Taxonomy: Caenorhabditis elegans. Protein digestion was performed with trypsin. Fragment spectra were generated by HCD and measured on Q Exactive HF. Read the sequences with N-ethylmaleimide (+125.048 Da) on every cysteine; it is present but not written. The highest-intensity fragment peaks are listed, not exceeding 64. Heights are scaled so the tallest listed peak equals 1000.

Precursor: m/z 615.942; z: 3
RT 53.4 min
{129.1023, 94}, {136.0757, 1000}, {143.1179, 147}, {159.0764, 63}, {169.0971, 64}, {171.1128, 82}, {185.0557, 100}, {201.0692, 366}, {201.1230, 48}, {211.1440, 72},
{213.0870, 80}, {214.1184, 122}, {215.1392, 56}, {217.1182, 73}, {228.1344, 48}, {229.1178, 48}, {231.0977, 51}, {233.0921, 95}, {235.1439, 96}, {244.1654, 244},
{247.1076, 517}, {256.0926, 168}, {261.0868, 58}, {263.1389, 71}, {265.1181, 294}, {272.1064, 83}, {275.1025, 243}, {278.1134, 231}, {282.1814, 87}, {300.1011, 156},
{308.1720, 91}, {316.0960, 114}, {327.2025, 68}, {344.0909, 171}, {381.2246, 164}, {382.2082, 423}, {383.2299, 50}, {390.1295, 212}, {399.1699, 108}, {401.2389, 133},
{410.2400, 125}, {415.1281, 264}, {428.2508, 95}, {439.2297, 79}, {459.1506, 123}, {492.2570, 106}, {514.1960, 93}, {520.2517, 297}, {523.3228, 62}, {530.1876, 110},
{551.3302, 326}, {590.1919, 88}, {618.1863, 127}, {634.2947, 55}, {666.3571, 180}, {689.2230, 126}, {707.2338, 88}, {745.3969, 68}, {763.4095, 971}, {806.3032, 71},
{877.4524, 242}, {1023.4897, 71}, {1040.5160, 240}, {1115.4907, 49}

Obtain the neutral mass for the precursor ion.
In daltons, 1844.804, from (m/z − 1.00728) × 3.

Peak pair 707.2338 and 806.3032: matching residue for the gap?
Gap 99.0694: valine (V), residue mass 99.0684.

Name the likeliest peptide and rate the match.
EYDCAVYNPDGIHPK - confident

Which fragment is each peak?
Imm-Y 136.0757
y7 763.4095
y7++ 382.2082
y5 551.3302
internal-PDGIH 520.2517
a2 265.1181
internal-DCA 415.1281
y2 244.1654
b2-H2O 275.1025
y8 877.4524
y9 1040.5160
internal-YN 278.1134
b3-H2O 390.1295
y6 666.3571
internal-DC 344.0909
y3 381.2246
internal-CA 300.1011
internal-AV-CO 143.1179
b4-H2O 618.1863
b5-H2O 689.2230
internal-DC-CO 316.0960
internal-CAV 399.1699
internal-VY-CO 235.1439
y1-H2O 129.1023
internal-DCAV 514.1960
internal-GIH 308.1720
b5 707.2338
internal-CA-CO 272.1064
internal-AV 171.1128
internal-PD 213.0870
y8++ 439.2297
y9-NH3 1023.4897
b6 806.3032
internal-VY 263.1389
y7-H2O 745.3969

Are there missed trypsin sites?
Missed cleavages: none.

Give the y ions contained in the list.
y2, y3, y5, y6, y7, y8 and y9.

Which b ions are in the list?
b5 and b6.